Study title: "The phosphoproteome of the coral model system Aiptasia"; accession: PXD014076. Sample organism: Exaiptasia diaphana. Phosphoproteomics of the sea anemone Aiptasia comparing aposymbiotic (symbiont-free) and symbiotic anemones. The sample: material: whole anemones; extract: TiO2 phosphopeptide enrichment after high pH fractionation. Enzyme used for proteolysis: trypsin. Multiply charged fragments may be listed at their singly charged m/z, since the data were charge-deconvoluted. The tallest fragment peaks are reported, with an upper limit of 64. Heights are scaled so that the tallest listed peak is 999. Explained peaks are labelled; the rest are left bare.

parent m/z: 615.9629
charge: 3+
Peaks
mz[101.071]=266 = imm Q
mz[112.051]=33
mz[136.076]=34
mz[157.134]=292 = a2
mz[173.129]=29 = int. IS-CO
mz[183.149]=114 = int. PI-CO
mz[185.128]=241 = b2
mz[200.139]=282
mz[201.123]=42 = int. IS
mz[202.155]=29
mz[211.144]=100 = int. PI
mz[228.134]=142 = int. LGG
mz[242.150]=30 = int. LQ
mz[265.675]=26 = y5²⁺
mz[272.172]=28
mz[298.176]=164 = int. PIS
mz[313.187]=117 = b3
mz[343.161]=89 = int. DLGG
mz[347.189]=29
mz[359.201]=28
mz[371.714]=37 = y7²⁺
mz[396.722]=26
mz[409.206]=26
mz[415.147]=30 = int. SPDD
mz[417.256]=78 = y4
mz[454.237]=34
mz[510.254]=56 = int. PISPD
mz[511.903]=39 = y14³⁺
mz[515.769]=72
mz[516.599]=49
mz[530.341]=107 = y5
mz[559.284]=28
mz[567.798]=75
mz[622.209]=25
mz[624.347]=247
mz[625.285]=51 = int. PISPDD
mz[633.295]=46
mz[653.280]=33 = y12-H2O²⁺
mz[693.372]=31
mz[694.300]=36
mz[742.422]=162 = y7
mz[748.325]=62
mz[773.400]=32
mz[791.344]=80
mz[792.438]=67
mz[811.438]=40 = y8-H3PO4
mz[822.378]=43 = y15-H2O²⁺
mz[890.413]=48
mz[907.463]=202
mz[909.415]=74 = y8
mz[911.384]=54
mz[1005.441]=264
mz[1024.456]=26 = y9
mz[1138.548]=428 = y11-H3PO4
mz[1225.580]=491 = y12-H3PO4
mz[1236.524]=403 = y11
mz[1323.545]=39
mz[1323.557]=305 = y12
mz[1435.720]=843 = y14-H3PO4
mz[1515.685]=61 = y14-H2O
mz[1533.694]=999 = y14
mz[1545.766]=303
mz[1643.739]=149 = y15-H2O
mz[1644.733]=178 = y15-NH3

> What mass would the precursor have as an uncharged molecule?
Neutral mass: 1844.867 Da; formula: (m/z − 1.00728) × 3.

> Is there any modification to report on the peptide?
Yes, it has phosphorylation on S10.

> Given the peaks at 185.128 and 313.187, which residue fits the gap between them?
The difference is 128.059, which corresponds to glutamine (Q), residue mass 128.059.

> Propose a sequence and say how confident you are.
ALQPISPDDS[+79.9663]PDLGGRK (secure, 99%)